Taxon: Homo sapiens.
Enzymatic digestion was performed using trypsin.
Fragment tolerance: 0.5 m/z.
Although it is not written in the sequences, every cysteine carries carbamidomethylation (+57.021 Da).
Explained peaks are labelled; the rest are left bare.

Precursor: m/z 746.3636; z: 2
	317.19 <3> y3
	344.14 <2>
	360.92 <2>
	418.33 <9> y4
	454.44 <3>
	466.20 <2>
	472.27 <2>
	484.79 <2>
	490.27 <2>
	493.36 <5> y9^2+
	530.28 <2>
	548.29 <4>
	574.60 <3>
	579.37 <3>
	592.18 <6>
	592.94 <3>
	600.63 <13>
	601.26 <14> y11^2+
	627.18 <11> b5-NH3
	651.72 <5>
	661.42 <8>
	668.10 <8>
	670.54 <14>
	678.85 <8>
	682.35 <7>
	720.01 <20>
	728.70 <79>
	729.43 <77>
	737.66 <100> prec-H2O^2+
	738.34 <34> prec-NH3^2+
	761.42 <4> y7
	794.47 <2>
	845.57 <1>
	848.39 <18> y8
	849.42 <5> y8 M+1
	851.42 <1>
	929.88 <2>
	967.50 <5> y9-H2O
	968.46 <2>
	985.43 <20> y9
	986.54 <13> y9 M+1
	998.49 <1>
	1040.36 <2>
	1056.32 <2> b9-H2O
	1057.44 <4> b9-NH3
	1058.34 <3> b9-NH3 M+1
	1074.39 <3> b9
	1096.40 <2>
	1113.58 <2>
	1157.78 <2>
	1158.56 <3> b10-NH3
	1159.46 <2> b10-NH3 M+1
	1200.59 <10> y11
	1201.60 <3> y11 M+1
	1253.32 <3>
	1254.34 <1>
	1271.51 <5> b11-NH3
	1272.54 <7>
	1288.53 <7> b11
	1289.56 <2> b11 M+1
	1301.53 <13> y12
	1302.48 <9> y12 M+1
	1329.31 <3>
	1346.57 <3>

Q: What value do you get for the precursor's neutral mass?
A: With 1.00728 as the proton mass, (m/z − 1.00728) × 2 = 1490.713 Da.

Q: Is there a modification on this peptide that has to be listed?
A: Yep: oxidation to kynurenine on W1.

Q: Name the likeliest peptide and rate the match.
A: W(kyn)TSQHSNTQTLGK [0.90]

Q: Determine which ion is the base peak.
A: mz=737.66; ion=prec-H2O^2+; description=the whole peptide after loss of water